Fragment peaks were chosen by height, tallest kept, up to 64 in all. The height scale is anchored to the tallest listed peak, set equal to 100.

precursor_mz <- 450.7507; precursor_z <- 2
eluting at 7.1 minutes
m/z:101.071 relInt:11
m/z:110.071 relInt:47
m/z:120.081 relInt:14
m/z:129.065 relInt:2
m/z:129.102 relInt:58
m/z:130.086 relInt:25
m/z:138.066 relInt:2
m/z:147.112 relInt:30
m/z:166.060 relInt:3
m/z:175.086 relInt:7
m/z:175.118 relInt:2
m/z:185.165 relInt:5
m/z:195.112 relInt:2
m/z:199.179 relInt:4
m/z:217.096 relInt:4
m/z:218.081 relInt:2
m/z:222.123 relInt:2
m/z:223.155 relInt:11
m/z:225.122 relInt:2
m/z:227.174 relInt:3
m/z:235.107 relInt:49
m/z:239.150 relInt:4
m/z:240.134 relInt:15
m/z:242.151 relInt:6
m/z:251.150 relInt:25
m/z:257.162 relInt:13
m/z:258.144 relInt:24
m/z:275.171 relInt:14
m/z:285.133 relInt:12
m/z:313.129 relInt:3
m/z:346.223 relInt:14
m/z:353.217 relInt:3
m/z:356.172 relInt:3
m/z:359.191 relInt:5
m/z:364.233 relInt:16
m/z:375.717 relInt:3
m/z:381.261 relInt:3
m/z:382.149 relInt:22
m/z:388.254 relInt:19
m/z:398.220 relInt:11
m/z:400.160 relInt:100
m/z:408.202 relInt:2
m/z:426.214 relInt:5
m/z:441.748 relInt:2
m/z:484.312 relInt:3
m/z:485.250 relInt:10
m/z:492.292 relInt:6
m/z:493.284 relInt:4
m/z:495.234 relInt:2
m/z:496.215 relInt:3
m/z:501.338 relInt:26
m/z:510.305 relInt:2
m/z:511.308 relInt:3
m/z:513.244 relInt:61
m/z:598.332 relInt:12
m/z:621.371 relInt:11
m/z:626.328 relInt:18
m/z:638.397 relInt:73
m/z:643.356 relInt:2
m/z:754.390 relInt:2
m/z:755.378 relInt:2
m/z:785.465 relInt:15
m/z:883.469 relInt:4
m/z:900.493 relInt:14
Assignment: DFHLIQK
Est. probability: 99%
Mods: none; Calculated monoisotopic mass: 899.4865 Da; Precursor error: +0.4 ppm; Order taken from the database: none
Fragment assignments:
m/z:101.071 relInt:11 ion:imm Q
m/z:110.071 relInt:47 ion:imm H
m/z:120.081 relInt:14 ion:imm F
m/z:129.065 relInt:2 ion:none
m/z:129.102 relInt:58 ion:y1-H2O
m/z:130.086 relInt:25 ion:y1-NH3
m/z:138.066 relInt:2 ion:none
m/z:147.112 relInt:30 ion:y1
m/z:166.060 relInt:3 ion:none
m/z:175.086 relInt:7 ion:none
m/z:175.118 relInt:2 ion:none
m/z:185.165 relInt:5 ion:none
m/z:195.112 relInt:2 ion:none
m/z:199.179 relInt:4 ion:int(LI-CO)
m/z:217.096 relInt:4 ion:none
m/z:218.081 relInt:2 ion:none
m/z:222.123 relInt:2 ion:none
m/z:223.155 relInt:11 ion:int(HL-CO)
m/z:225.122 relInt:2 ion:none
m/z:227.174 relInt:3 ion:int(LI)
m/z:235.107 relInt:49 ion:a2
m/z:239.150 relInt:4 ion:none
m/z:240.134 relInt:15 ion:none
m/z:242.151 relInt:6 ion:int(IQ)
m/z:251.150 relInt:25 ion:int(HL)
m/z:257.162 relInt:13 ion:y2-H2O
m/z:258.144 relInt:24 ion:y2-NH3
m/z:275.171 relInt:14 ion:y2
m/z:285.133 relInt:12 ion:int(FH)
m/z:313.129 relInt:3 ion:none
m/z:346.223 relInt:14 ion:none
m/z:353.217 relInt:3 ion:none
m/z:356.172 relInt:3 ion:none
m/z:359.191 relInt:5 ion:none
m/z:364.233 relInt:16 ion:int(HLI)
m/z:375.717 relInt:3 ion:none
m/z:381.261 relInt:3 ion:none
m/z:382.149 relInt:22 ion:b3-H2O
m/z:388.254 relInt:19 ion:y3
m/z:398.220 relInt:11 ion:int(FHL)
m/z:400.160 relInt:100 ion:b3
m/z:408.202 relInt:2 ion:none
m/z:426.214 relInt:5 ion:none
m/z:441.748 relInt:2 ion:precursor-H2O++
m/z:484.312 relInt:3 ion:y4-NH3
m/z:485.250 relInt:10 ion:a4
m/z:492.292 relInt:6 ion:int(HLIQ)
m/z:493.284 relInt:4 ion:none
m/z:495.234 relInt:2 ion:b4-H2O
m/z:496.215 relInt:3 ion:none
m/z:501.338 relInt:26 ion:y4
m/z:510.305 relInt:2 ion:none
m/z:511.308 relInt:3 ion:none
m/z:513.244 relInt:61 ion:b4
m/z:598.332 relInt:12 ion:a5
m/z:621.371 relInt:11 ion:y5-NH3
m/z:626.328 relInt:18 ion:b5
m/z:638.397 relInt:73 ion:y5
m/z:643.356 relInt:2 ion:none
m/z:754.390 relInt:2 ion:b6
m/z:755.378 relInt:2 ion:none
m/z:785.465 relInt:15 ion:y6
m/z:883.469 relInt:4 ion:none
m/z:900.493 relInt:14 ion:precursor

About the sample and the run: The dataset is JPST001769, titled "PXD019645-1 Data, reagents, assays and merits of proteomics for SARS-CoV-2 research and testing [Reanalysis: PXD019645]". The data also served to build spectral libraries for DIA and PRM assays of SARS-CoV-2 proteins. The peptides result from digestion with trypsin. The instrument was Orbitrap Fusion Lumos.